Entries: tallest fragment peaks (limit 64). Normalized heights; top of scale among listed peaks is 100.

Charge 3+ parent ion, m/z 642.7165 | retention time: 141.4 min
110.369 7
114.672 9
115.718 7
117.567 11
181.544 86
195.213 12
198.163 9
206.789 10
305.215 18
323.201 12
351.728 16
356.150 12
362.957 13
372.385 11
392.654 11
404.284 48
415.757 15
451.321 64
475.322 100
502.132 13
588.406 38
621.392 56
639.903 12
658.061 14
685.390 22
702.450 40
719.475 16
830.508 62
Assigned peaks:
- cleaved tag, 305.215
- b1, 404.284
- y1, 451.321
- b2, 475.322
- b3, 588.406
- y3-64, 621.392
- y3, 685.390
- b4, 702.450
- b5, 830.508
Hits:
- (tmtpro)-VALNQIGQISM(ox)K(tmtpro)	confident
Mods: a TMTpro tag on the N-terminus, oxidation on M11 and a TMTpro tag on K12
Molecular formula: C72[13C]14H150N18[15N]4O24S
Calculated mass: 1925.1265 Da
Explained intensity: 60%
Cleavages seen: 7 of 11
From protein: Ribosome-recycling factor, mitochondrial (Mrrf, Q9D6S7)
Location: 128-139
Taxon: Mus musculus
Order not shown by the fragments: I6-I9, S10-M11

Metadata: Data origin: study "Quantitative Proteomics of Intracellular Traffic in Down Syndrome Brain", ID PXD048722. The sample analysed here came from Mus musculus. Recorded for this sample: strain: Ts65Dn x B6C3F1 offspring; material: cerebral cortex synaptic fraction; extract: Triton-insoluble synaptic fraction. Protease for the digest: trypsin. Tandem mass spectra were obtained on Orbitrap Fusion.